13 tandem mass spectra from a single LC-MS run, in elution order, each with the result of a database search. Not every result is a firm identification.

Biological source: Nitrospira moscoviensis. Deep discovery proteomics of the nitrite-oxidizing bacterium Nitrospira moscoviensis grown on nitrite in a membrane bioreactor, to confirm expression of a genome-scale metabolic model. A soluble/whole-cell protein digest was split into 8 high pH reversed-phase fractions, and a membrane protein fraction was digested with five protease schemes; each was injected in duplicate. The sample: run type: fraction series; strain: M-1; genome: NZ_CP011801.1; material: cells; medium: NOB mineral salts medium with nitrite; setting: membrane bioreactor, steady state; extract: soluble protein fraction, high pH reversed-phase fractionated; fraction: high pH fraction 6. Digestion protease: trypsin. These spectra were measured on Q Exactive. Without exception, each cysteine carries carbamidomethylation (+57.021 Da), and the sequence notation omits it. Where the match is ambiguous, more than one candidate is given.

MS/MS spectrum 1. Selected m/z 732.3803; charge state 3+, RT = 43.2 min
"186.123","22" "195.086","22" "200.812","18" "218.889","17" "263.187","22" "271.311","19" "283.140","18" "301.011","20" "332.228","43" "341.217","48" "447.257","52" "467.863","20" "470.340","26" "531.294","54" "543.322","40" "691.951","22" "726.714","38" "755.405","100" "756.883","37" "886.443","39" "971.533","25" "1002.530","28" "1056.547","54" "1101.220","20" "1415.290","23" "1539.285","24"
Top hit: RSTVVPDMIGHTFAVHN[+0.9840]GKK
How sure: highly likely, 90%
Elemental formula: C96H155N29O28S
Monoisotopic mass: 2194.1317 Da
Precursor mass error: -5.8 ppm
Cleavages seen: 8 of 19
Order not shown by the fragments: R1-V5, P6-D7, I9-G10, T12-A14, V15-H16, G18-K20
Peak labels: 332.228 (y3); 447.257 (y4); 1002.530 (y9); 543.322 (b5); 755.405 (b7); 886.443 (b8); 1056.547 (b10); 756.883 (b14(2+)); 726.714 (p-NH3(3+)); 186.123 (internal GK); 195.086 (internal GH)

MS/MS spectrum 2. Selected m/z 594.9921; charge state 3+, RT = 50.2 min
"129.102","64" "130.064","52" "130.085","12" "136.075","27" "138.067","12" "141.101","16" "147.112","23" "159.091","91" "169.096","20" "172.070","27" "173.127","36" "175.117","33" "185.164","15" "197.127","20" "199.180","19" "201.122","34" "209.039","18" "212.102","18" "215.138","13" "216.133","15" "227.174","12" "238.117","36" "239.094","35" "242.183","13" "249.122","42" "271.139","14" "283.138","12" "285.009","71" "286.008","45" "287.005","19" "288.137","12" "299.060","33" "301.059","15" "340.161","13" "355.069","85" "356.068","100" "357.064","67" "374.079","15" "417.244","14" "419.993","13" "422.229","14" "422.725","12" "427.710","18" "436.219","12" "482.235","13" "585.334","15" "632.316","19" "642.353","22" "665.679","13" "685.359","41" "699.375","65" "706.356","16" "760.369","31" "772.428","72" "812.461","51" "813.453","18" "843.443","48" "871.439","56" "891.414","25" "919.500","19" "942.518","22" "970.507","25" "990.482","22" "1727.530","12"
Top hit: ALRETNWVIGGPAGAAAK at M+1
How sure: highly likely, 90%
Elemental formula: C79H128N24O23
Monoisotopic mass: 1780.9584 Da
Cleavages seen: 8 of 17
Order not shown by the fragments: A1-N6, P12-A13, G14-A17
Peak labels: 147.112 (y1); 417.244 (y5); 585.334 (y7); 642.353 (y8); 699.375 (y9); 812.461 (y10); 685.359 (b6); 871.439 (b7); 436.219 (b7(2+)); 970.507 (b8); 129.102 (y1-H2O); 130.085 (y1-NH3); 201.122 (y2-NH3); 427.710 (b7-NH3(2+)); 843.443 (a7); 212.102 (internal GGP); 271.139 (internal AGAA); 283.138 (internal GGPA); 159.091 (imm W)

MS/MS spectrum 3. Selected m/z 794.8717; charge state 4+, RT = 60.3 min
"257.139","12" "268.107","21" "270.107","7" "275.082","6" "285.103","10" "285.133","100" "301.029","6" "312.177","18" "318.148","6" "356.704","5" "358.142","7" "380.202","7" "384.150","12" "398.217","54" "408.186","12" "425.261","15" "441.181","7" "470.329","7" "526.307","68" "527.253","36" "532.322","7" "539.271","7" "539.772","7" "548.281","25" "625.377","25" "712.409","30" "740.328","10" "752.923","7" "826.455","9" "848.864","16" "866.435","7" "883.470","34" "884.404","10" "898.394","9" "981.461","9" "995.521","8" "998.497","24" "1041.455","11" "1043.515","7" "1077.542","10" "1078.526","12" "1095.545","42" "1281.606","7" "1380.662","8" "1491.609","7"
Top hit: FHLEPMETPVCHM[+15.9949]AVVADPDGNSVTIHR at M+1
How sure: more likely than not, 75%
Other candidates: FHLEPM[+15.9949]ETPVCHMAVVADPDGNSVTIHR at M+1 (less likely, 20%)
Positional isomers that this scan does not fully resolve.
Peak labels for the first candidate: 312.177 (y2); 425.261 (y3); 526.307 (y4); 625.377 (y5); 712.409 (y6); 356.704 (y6(2+)); 826.455 (y7); 883.470 (y8); 998.497 (y9); 1095.545 (y10); 548.281 (y10(2+)); 1281.606 (y12); 1380.662 (y13); 285.133 (b2); 398.217 (b3); 527.253 (b4); 884.404 (b7); 848.864 (b14(2+)); 898.394 (b15(2+)); 866.435 (y8-NH3); 981.461 (y9-NH3); 1077.542 (y10-H2O); 1078.526 (y10-NH3); 539.271 (y10-H2O(2+)); 539.772 (y10-NH3(2+)); 380.202 (b3-H2O); 257.139 (a2); 270.107 (internal PDG); 285.103 (internal HM[+15.9949]); 318.148 (internal M[+15.9949]AV); 358.142 (internal EPM); 384.150 (internal PDGN)

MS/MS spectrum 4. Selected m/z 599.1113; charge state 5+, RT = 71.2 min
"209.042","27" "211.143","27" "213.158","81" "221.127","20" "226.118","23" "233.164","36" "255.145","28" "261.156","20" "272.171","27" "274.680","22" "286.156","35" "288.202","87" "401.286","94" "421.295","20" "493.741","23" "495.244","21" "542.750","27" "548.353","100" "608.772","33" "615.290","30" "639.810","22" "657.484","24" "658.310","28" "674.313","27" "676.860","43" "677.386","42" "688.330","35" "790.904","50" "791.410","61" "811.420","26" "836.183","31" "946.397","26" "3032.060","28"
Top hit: VIVHPECHEDVVNKADLIGSTEFIIR at M+1
How sure: highly likely, 85%
Elemental formula: C132H212N36O41S
Monoisotopic mass: 2989.5331 Da
Cleavages seen: 7 of 25
Order not shown by the fragments: V1-I2, V3-D10, V12-T21, I25-R26
Peak labels: 288.202 (y2); 401.286 (y3); 548.353 (y4); 274.680 (y4(2+)); 677.386 (y5); 213.158 (b2); 608.772 (b10(2+)); 658.310 (b11(2+))

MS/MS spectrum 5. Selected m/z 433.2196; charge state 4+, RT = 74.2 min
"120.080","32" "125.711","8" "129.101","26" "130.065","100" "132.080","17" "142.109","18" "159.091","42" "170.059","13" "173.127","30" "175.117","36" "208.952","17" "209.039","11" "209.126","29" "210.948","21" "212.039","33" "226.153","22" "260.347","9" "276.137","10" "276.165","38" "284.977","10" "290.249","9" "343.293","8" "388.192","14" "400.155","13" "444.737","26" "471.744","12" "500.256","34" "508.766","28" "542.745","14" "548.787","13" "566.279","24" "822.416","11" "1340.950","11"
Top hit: KPWWDQIREWER at M+1
How sure: almost certain, 99%
Elemental formula: C81H113N23O20
Monoisotopic mass: 1727.8532 Da
Cleavages seen: 6 of 11
Order not shown by the fragments: K1-P2, R8-E11
Peak labels: 175.117 (y1); 388.192 (y5(2+)); 444.737 (y6(2+)); 508.766 (y7(2+)); 566.279 (y8(2+)); 226.153 (b2); 500.256 (y7-NH3(2+)); 209.126 (b2-NH3); 159.091 (imm W)

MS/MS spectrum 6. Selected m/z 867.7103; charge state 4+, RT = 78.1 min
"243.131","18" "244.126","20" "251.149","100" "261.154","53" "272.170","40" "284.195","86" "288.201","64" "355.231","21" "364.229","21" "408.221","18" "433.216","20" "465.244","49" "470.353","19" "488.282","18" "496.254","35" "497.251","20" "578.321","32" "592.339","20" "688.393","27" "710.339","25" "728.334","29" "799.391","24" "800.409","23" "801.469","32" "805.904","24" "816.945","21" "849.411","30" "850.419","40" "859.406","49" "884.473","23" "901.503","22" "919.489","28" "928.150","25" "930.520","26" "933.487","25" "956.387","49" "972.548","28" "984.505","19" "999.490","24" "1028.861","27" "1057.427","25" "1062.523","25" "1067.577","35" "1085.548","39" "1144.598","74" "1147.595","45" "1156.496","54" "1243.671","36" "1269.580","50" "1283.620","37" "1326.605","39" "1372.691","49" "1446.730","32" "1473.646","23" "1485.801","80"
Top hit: VLAVANTHTVQDLHEAHAIAHGLHEISLAELR at M+2
How sure: more likely than not, 80%
Other candidates: VLAVAN[+0.9840]THTVQDLHEAHAIAHGLHEISLAELR at M+1 (less likely, 10%)
A deamidated peptide is hard to tell from a heavier isotope of the unmodified one.
Peak labels for the first candidate: 288.201 (y2); 488.282 (y4); 688.393 (y6); 801.469 (y7); 930.520 (y8); 1067.577 (y9); 919.489 (y17(2+)); 284.195 (b3); 800.409 (b23(3+)); 805.904 (b15-H2O(2+))

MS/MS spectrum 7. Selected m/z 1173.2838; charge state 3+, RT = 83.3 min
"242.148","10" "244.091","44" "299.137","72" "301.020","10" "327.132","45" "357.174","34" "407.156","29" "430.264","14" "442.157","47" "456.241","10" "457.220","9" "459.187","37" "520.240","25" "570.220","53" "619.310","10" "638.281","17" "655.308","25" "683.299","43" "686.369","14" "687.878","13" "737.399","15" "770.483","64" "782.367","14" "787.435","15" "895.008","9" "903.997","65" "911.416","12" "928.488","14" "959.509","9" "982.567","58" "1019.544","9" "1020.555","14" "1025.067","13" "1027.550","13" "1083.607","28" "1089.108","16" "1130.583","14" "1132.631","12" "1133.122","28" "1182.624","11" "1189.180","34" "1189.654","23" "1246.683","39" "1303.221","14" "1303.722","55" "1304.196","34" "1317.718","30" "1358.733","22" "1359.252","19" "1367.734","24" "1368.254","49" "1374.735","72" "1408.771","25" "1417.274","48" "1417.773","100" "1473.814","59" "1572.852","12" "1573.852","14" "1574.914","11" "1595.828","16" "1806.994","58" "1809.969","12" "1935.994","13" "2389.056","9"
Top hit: YYDQIVEIDLSKLEPHVVGPHTPDLARPVSK at M+2
How sure: almost certain, 99%
Elemental formula: C160H251N41O48
Monoisotopic mass: 3514.8460 Da
Cleavages seen: 21 of 30
Order not shown by the fragments: P15-H16, P20-H21, P23-D24, L25-R27, P28-K31
Peak labels: 430.264 (y4); 770.483 (y7); 982.567 (y9); 1083.607 (y10); 1317.718 (y12); 1374.735 (y13); 687.878 (y13(2+)); 1473.814 (y14); 737.399 (y14(2+)); 1572.852 (y15); 1806.994 (y17); 903.997 (y17(2+)); 1935.994 (y18); 1025.067 (y19(2+)); 1089.108 (y20(2+)); 1132.631 (y21(2+)); 1189.180 (y22(2+)); 1246.683 (y23(2+)); 1303.221 (y24(2+)); 1367.734 (y25(2+)); 1417.274 (y26(2+)); 327.132 (b2); 442.157 (b3); 570.220 (b4); 683.299 (b5); 782.367 (b6); 911.416 (b7); 895.008 (y17-H2O(2+)); 959.509 (y18-H2O(2+)); 1358.733 (y25-H2O(2+)); 1359.252 (y25-NH3(2+)); 1408.771 (y26-NH3(2+)); 299.137 (a2); 655.308 (a5); 242.148 (internal QI); 244.091 (internal DQ); 357.174 (internal DQI); 407.156 (internal YDQ); 456.241 (internal DQIV); 520.240 (internal YDQI); 1303.722 (y24(2+) M+1); 1417.773 (y26(2+) M+1); 1573.852 (y15 M+1)

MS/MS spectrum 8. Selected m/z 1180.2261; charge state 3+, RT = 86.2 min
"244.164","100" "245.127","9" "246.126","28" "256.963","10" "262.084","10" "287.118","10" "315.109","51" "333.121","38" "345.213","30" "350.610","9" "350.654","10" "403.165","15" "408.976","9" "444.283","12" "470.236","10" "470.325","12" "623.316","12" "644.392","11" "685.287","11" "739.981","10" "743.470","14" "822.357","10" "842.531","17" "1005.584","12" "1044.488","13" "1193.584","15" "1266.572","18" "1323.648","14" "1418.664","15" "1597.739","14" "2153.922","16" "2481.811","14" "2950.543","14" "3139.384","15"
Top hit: ATCLEGATSPFLHDDLANGTCYHYVVTVVTPK at M+2
How sure: highly likely, 85%
Elemental formula: C156H238N40O50S2
Monoisotopic mass: 3535.6752 Da
Cleavages seen: 9 of 31
Order not shown by the fragments: A1-C3, L4-S9, P10-H23, T27-V28, P31-K32
Peak labels: 244.164 (y2); 345.213 (y3); 444.283 (y4); 644.392 (y6); 743.470 (y7); 842.531 (y8); 1005.584 (y9); 1323.648 (y23(2+)); 333.121 (b3); 1266.572 (b23(2+)); 315.109 (b3-H2O); 685.287 (b7-H2O); 245.127 (internal PF); 262.084 (internal TC); 403.165 (internal CLE)

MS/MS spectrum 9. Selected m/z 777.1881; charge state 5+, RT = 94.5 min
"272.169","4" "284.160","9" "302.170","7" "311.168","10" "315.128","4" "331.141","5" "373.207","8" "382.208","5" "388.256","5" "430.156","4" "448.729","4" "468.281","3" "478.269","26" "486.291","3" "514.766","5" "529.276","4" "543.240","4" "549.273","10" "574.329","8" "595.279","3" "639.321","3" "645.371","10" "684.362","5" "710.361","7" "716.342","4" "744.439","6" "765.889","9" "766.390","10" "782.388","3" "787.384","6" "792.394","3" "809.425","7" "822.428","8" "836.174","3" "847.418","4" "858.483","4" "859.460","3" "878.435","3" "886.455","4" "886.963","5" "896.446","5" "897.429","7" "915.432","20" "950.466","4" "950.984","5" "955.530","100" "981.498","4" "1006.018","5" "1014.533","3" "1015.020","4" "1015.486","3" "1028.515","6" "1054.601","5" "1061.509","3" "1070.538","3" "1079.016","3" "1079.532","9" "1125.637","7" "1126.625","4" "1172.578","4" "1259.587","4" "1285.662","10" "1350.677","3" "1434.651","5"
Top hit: ANLPQREPEMLAWWEQQ[+0.9840]QLYEQIQQAGQGRPR at M+2
How sure: about even, 40%
Other candidates: ANLPQREPEMLAWWEQQQ[+0.9840]LYEQIQQAGQGRPR at M+2 (less likely, 25%); ANLPQREPEMLAWWEQQQLYEQIQQAGQGRPR at M+3 (less likely, 15%); ANLPQREPEMLAWWEQ[+0.9840]QQLYEQIQQAGQGRPR at M+2 (less likely, 5%)
A deamidated peptide is hard to tell from a heavier isotope of the unmodified one.
Peak labels for the first candidate: 272.169 (y2); 684.362 (y12(2+)); 765.889 (y13(2+)); 822.428 (y14(2+)); 886.455 (y15(2+)); 950.984 (y16(2+)); 1015.020 (y17(2+)); 1079.532 (y18(2+)); 1172.578 (y19(2+)); 809.425 (b7); 1350.677 (b12); 1006.018 (y17-H2O(2+)); 1070.538 (y18-H2O(2+)); 792.394 (b7-NH3); 766.390 (y13(2+) M+1); 886.963 (y15(2+) M+1)

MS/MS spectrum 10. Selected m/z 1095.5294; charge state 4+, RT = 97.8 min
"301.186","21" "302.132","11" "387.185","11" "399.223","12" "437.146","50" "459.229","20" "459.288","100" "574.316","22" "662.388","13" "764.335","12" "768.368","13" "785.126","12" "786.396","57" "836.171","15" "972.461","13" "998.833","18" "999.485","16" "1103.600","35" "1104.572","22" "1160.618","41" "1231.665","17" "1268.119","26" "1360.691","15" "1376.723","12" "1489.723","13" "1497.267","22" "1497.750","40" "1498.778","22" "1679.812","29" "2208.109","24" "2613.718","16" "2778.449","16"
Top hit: GTEVTAEFCEFLPFAGIVVNTRPFKVENHDADPDDPKSK at M+2
How sure: less likely, 30%
Other candidates: GTEVTAEFCEFLPFAGIVVNTRPFKVEN[+0.9840]HDADPDDPKSK at M+1 (less likely, 15%); GTEVTAEFCEFLPFAGIVVN[+0.9840]TRPFKVENHDADPDDPKSK at M+1 (less likely, 10%)
A deamidated peptide is hard to tell from a heavier isotope of the unmodified one.
Peak labels for the first candidate: 459.288 (y4); 574.316 (y5); 786.396 (y7); 972.461 (y9); 1497.267 (y27(2+)); 387.185 (b4); 302.132 (internal TAE); 437.146 (internal EFC)

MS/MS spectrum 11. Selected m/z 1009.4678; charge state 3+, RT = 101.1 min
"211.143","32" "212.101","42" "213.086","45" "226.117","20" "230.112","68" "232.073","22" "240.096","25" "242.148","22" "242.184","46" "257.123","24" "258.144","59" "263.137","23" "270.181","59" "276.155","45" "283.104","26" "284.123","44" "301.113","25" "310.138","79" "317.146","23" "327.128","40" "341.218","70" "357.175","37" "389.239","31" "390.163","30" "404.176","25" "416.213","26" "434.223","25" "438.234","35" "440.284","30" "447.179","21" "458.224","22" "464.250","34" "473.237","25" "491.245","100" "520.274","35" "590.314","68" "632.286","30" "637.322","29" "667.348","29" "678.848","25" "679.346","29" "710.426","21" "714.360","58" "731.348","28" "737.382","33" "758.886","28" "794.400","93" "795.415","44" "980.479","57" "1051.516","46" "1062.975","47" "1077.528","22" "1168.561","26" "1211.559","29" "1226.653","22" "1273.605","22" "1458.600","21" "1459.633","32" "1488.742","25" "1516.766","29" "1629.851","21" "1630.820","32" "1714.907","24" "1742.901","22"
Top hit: not identified

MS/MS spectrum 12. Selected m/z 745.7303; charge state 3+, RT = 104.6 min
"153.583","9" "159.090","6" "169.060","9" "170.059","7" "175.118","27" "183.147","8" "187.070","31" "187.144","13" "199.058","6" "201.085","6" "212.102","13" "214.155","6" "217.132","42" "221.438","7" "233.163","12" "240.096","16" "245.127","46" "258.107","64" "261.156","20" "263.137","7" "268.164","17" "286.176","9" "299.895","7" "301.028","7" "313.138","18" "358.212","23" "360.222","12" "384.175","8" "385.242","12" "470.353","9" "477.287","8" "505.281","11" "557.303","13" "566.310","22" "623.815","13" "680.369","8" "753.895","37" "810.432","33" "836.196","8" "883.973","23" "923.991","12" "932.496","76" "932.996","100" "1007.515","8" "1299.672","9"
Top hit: EGALPFIFIDEAESILGTRR at M+1
How sure: almost certain, 99%
Elemental formula: C101H160N26O31
Monoisotopic mass: 2233.1743 Da
Cleavages seen: 10 of 19
Order not shown by the fragments: E1-G2, E11-R19
Peak labels: 175.118 (y1); 566.310 (y10(2+)); 623.815 (y11(2+)); 680.369 (y12(2+)); 753.895 (y13(2+)); 810.432 (y14(2+)); 883.973 (y15(2+)); 932.496 (y16(2+)); 187.070 (b2); 258.107 (b3); 557.303 (y10-H2O(2+)); 923.991 (y16-NH3(2+)); 169.060 (b2-H2O); 240.096 (b3-H2O); 201.085 (internal EA); 217.132 (internal PF-CO); 233.163 (internal FI-CO); 245.127 (internal PF); 261.156 (internal FI); 358.212 (internal LPF); 385.242 (internal ILGT); 505.281 (internal PFIF); 932.996 (y16(2+) M+1)

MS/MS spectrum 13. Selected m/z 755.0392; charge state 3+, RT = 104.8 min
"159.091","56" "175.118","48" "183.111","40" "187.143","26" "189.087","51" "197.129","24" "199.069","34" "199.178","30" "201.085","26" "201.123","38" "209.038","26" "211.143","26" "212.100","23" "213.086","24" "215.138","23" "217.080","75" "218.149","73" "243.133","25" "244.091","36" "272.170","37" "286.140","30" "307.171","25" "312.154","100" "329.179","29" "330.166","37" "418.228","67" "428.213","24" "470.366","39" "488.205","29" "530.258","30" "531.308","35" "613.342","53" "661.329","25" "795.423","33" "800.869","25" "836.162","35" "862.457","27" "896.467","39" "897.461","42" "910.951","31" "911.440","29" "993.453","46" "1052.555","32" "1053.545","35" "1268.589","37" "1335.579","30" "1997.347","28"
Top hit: DTLIDGIDQFAGVTTYLAEAK plus a sodium ion in place of a proton (+21.982 Da), site not determined
How sure: highly likely, 90%
Peak labels: 218.149 (y2); 418.228 (y4); 531.308 (y5); 795.423 (y7); 896.467 (y8); 1052.555 (y10); 910.951 (y17(2+)); 217.080 (b2); 330.166 (b3); 993.453 (b9); 1268.589 (b12); 201.123 (y2-NH3); 329.179 (y3-H2O); 199.069 (b2-H2O); 312.154 (b3-H2O); 189.087 (a2); 187.143 (internal TL-CO); 197.129 (internal TL-H2O); 201.085 (internal AE); 215.138 (internal TL); 244.091 (internal DQ); 286.140 (internal GID)